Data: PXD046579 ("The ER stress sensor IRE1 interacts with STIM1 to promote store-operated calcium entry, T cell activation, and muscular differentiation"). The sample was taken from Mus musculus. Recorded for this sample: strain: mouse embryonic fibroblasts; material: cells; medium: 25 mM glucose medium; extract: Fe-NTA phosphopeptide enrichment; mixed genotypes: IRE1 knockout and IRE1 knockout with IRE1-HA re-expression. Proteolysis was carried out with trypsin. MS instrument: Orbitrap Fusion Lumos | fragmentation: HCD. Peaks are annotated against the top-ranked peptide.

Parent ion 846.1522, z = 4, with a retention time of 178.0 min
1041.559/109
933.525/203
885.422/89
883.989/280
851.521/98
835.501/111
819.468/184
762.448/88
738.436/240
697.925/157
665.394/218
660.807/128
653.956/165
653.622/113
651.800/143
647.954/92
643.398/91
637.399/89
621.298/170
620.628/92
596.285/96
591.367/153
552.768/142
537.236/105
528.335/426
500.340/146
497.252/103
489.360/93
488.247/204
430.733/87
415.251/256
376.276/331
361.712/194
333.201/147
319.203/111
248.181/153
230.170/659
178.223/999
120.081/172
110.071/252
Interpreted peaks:
ion	m/z
y1+	376.276
y3+	591.367
y4+	738.436
y5+	851.521
y8++	697.925
y9++	762.448
y10++	819.468
y11++	883.989
y12++	933.525
y14++	1041.559
b2+	415.251
b3+	528.335
b4+	665.394
b4++	333.201
b5++	361.712
b8-H3PO4++	537.236
a3+	500.340
a4+	637.399
imm. H	110.071
imm. F	120.081
whole tag	230.170
Putative peptide: (tmt)-GQLHGS(ph)S(ph)DESEVENEAK(tmt)DIFSQK(tmt)
P(correct): 65%
Other possibilities: (tmt)-GQLHGS(ph)SDES(ph)EVENEAK(tmt)DIFSQK(tmt) - 20%; (tmt)-GQLHGSS(ph)DES(ph)EVENEAK(tmt)DIFSQK(tmt) - 15%
Source protein: U3 small nucleolar RNA-associated protein 18 homolog (Utp18, Q5SSI6); Protein's organism: Mus musculus; Neutral mass: 3380.580 Da